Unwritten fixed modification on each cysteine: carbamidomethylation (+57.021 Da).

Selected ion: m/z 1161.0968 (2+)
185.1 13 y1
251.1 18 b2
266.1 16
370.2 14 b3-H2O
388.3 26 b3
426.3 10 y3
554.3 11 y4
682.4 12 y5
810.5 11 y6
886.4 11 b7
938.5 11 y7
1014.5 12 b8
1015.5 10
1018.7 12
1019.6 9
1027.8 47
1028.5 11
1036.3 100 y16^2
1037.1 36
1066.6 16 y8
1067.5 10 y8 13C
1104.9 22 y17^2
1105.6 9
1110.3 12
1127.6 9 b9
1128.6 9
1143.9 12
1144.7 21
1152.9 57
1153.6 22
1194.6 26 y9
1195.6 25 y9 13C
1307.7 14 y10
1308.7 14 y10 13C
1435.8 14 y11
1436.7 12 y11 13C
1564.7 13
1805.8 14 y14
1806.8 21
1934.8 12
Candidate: LHHQNQQQIQQQQQQLQR[+10.0083]
Conf.: 99%
Calculated mass: 2320.1772 Da | Precursor mass error: +0.8 ppm | Protein match: Mediator of RNA polymerase II transcription subunit 15 (MED15, Q96RN5) | Residues: 223-240 | Taxon: Homo sapiens | Neutral mass: 2320.179 Da | Order taken from the database: N5-Q7, L16-Q17

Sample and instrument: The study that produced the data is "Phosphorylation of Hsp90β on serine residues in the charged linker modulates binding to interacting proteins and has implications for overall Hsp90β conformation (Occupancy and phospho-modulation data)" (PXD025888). The sample was obtained from Homo sapiens. The measurements were made on Orbitrap Fusion. Fragment masses are of low resolution, good to about 0.5 m/z.